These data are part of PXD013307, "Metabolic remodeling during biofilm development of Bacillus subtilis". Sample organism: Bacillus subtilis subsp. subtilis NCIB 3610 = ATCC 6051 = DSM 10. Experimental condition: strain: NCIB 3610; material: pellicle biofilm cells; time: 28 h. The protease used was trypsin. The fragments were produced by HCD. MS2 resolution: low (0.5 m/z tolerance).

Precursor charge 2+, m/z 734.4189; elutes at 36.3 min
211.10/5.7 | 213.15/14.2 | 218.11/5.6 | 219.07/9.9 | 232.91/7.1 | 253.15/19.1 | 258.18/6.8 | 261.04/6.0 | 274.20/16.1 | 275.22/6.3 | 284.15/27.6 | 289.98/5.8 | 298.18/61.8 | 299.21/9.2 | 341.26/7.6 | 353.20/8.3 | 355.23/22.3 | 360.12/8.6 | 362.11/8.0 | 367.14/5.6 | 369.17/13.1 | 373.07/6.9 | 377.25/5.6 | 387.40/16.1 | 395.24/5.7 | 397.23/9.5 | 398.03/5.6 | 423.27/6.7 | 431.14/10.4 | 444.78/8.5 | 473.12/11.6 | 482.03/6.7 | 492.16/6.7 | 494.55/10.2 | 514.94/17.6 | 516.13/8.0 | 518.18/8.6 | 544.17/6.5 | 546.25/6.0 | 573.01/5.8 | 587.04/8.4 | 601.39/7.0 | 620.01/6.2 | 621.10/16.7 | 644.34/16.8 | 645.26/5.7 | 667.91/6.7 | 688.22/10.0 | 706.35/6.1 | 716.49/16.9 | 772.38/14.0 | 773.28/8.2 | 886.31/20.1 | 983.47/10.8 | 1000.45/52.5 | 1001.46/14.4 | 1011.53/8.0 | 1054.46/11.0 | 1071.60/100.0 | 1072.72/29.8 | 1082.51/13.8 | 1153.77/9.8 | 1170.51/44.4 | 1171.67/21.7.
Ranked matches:
  LAIVANNQEQLVR 0.99
Calculated monoisotopic mass: 1466.8205 Da; Share of listed intensity explained: 52%; Cleavages seen: 8 of 12; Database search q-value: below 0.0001; Order not fixed by the main ion series: L1-I3, E9-Q10, V12-R13
Ions assigned:
m/z 274.20: y2
m/z 387.40: y3
m/z 644.34: y5
m/z 772.38: y6
m/z 886.31: y7
m/z 1000.45: y8
m/z 1071.60: y9
m/z 1170.51: y10
m/z 298.18: b3
m/z 397.23: b4
m/z 983.47: y8-NH3
m/z 1054.46: y9-NH3
m/z 369.17: y3-H2O or a4
m/z 645.26: y5 13C
m/z 773.28: y6 13C
m/z 1001.46: y8 13C
m/z 1072.72: y9 13C
m/z 1171.67: y10 13C